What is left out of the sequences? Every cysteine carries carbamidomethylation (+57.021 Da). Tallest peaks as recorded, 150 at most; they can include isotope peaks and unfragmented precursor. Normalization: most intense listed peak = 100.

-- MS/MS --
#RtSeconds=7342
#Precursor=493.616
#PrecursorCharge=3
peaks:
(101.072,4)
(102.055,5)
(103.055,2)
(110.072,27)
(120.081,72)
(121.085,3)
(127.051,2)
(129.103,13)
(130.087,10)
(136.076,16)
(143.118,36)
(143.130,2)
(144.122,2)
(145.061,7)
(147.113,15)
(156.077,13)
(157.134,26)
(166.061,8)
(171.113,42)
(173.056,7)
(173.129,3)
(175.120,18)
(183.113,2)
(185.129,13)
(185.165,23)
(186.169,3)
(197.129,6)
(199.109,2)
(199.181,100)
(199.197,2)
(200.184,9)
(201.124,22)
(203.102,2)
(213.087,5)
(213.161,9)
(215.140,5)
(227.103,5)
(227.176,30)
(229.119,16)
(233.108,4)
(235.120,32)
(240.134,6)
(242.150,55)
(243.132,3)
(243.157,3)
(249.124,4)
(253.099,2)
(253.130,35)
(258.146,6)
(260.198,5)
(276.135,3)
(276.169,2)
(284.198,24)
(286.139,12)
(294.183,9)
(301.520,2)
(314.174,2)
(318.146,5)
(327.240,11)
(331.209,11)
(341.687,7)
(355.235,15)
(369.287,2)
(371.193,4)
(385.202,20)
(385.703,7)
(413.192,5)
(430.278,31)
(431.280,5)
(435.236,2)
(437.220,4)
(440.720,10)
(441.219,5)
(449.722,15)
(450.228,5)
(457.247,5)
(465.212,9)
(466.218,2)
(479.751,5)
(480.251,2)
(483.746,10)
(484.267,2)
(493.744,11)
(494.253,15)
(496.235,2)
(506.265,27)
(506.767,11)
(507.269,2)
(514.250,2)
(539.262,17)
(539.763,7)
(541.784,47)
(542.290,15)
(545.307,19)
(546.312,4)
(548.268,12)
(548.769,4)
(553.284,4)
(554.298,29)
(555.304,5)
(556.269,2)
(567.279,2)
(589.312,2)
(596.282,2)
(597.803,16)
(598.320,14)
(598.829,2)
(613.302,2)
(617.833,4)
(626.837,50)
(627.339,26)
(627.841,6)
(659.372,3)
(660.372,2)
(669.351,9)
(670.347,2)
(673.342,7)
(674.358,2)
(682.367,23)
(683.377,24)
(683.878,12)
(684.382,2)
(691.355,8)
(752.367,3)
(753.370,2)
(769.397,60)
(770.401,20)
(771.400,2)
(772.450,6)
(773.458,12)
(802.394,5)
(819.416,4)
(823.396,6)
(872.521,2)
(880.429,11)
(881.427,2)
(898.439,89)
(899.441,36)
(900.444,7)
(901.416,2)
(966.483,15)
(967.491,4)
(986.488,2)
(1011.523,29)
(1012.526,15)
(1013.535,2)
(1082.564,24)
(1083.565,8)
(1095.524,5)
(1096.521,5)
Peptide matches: {"ILGLAIESHDVGVR": "99%"}
Formula: C65H111N19O20
Matched intensity: 61%
Protein: Synaptosomal-associated protein (SNAP23, A0A8V0Z410)
Position in protein: 27-40
Order not fixed by the main ion series: G12-V13
Fragment assignments: a2 (199.181), y8 (898.439), y7 (769.397), internal-GLA (242.150), y12 2+ (626.837), y10 2+ (541.784), internal-LG (171.113), internal-LG-CO (143.118), y8 isotope (899.441), y4 (430.278), b2 (227.176), y9 (1011.523), imm(H) (110.072), y9 2+ (506.265), y12 2+ isotope (627.339), internal-LA-CO (157.134), y13 2+ (683.377), y10 (1082.564), b3 (284.198), y6 (682.367), y7 isotope (770.401), y7 2+ (385.202), y5 (545.307), y1 (175.120), internal-LGLA (355.235), y8 2+ (449.722), y10 2+ isotope (542.290), y9 isotope (1012.526), y11 2+ (598.320), internal-LA (185.129), y13 2+ isotope (683.878), y9 2+ isotope (506.767), y3 (331.209), y8-H2O (880.429), y8-H2O 2+ (440.720), a2 isotope (200.184), y10 isotope (1083.565), y7 2+ isotope (385.703), y8 2nd isotope (900.444), y6 2+ (341.687), y12 2+ 2nd isotope (627.841), y8-H2O 2+ isotope (441.219), imm(E) (102.055), internal-IE-CO (215.140), y4 isotope (431.280), y5 isotope (546.312), internal-DVGV (371.193), y12-H2O 2+ (617.833), internal-IE (243.132), y7-NH3 (752.367), y8-H2O isotope (881.427), y7 2nd isotope (771.400), y13 2+ 2nd isotope (684.382), y9 2+ 2nd isotope (507.269), internal-AIE (314.174), y9 2nd isotope (1013.535), internal-LG-CO isotope (144.122), y7-NH3 isotope (753.370)

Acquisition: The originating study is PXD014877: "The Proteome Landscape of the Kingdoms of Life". Sample conditions: organism: Gallus gallus; fraction: high-pH fraction 7. The peptides come from proteins digested with trypsin. Fragment spectra were generated by HCD and measured on Q Exactive.